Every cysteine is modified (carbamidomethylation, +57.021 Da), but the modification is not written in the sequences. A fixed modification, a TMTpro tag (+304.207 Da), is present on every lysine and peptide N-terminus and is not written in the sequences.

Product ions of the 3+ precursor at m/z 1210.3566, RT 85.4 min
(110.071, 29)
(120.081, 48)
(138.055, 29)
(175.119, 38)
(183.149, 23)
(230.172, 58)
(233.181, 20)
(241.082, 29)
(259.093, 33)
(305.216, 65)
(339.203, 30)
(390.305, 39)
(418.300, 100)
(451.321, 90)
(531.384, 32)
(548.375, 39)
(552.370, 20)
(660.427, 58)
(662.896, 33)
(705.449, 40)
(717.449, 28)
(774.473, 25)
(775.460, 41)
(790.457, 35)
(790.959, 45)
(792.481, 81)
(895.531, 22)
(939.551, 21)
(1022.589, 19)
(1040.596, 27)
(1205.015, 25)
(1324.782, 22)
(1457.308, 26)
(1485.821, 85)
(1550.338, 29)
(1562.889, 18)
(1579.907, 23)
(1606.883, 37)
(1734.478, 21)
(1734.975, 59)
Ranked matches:
  ILEGPQQSLSGSPLQPIPASPPPQIPPGLRPR, 0.90
Theoretical neutral mass: 3628.0425 Da
Error: +1.5 ppm
Intensity explained: 46%
Cleavages seen: 9 of 31
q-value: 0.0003
Source protein: DNA-directed RNA polymerase I subunit RPA34 (POLR1G, O15446)
Protein positions: 117-148
Neutral mass: 3628.048 Da
Residues whose order the peaks leave open: P5-Q15, P16-I17, P18-S20, P21-I25, P26-P31
Ion assignments:
y1	175.119
cleaved tag	305.216
int. PLQ	339.203
a1	390.305
b1	418.300
b2	531.384
b3	660.427
y12^2+	662.896
b4	717.449
y7-NH3	775.460
y15^2+	790.457
y15^2+ M+1	790.959
y7	792.481
y17^2+	895.531
y12	1324.782
y15-NH3	1562.889
y15	1579.907

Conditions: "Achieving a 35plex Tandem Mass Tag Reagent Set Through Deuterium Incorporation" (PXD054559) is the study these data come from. Material from Homo sapiens was analysed. Experimental condition: material: cells. The protease used was trypsin. Acquired with HCD fragmentation.